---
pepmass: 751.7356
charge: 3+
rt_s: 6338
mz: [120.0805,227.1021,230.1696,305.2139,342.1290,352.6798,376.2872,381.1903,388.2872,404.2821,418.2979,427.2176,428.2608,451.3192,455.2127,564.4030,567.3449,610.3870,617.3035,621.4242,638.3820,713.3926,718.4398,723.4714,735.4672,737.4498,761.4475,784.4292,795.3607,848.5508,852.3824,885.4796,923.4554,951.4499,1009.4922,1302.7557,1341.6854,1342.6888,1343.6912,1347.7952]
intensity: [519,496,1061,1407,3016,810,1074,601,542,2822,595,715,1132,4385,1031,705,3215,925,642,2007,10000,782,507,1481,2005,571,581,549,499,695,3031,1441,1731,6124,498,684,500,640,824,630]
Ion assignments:
y1: 451.3192
y2: 564.4030
y3: 621.4242
y4: 735.4672
y5: 848.5508
y9: 1302.7557
b4: 795.3607
b5: 852.3824
b6: 951.4499
y4-NH3: 718.4398
a6: 923.4554
internal PED: 342.1290
internal PEDL: 455.2127
whole tag: 305.2139
Top candidate: [TMTpro]-SENC[Carbamidomethyl]GVPEDLLNGLK[TMTpro]
Match confidence: probable
Modified residues: a TMTpro tag on the N-terminus, carbamidomethylation on C4 and a TMTpro tag on K15
Formula: C84[13C]14H163N21[15N]4O32S
Mass error: -5.2 ppm
Intensity explained: 45%
Species: Homo sapiens
Measured neutral mass: 2252.185 Da

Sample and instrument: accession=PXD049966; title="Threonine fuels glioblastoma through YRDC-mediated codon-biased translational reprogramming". The sample derives from Homo sapiens. The sample: strain: GSC456; material: glioblastoma stem cells; health: glioblastoma; fraction: 04. The digestion used trypsin. The measurements used Orbitrap Fusion Lumos as the mass spectrometer and HCD for fragmentation.